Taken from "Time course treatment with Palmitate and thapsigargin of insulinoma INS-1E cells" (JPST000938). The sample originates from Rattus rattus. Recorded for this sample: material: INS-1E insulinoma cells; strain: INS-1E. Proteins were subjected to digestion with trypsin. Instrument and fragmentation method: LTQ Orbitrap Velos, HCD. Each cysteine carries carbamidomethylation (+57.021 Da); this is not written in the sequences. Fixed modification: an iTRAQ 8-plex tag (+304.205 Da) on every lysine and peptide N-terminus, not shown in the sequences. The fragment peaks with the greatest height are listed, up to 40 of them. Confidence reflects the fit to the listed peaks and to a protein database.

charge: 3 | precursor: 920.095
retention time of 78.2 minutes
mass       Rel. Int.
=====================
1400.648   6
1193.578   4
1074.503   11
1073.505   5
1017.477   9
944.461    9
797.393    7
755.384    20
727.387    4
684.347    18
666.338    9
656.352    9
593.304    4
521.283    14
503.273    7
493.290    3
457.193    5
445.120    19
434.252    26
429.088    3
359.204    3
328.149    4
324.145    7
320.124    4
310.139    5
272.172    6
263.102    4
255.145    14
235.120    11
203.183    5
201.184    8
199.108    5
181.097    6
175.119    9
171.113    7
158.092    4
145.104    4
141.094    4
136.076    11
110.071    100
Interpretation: ESYAFDGFHPTEEFGFSFSPR
Probability: 99%
Chemical formula: C122[13C]7H172N29[15N]O38
Calculated monoisotopic mass: 2757.2654 Da
Intensity explained: 87%
Backbone bonds with an ion: 14 of 20
Neutral mass: 2757.263 Da
Residues the ladder does not order: F5-D6, F8-H9, P10-E12, G15-F16, S17-F18
Peak labels:
110.071: imm(H)
136.076: imm(Y)
158.092: y1-NH3
171.113: internal-PT-CO
175.119: y1
181.097: internal-PT-H2O
199.108: internal-PT
235.120: internal-HP
255.145: y2-NH3
263.102: internal-FD
272.172: y2
310.139: internal-PTE-H2O
320.124: internal-FDG
328.149: internal-PTE
359.204: y3
434.252: b1
457.193: internal-PTEE
493.290: a2
503.273: b2-H2O
521.283: b2
593.304: y5
656.352: a3
666.338: b3-H2O
684.347: b3
727.387: a4
755.384: b4
797.393: y7
944.461: y8
1017.477: b6
1073.505: y9
1074.503: b7
1400.648: y12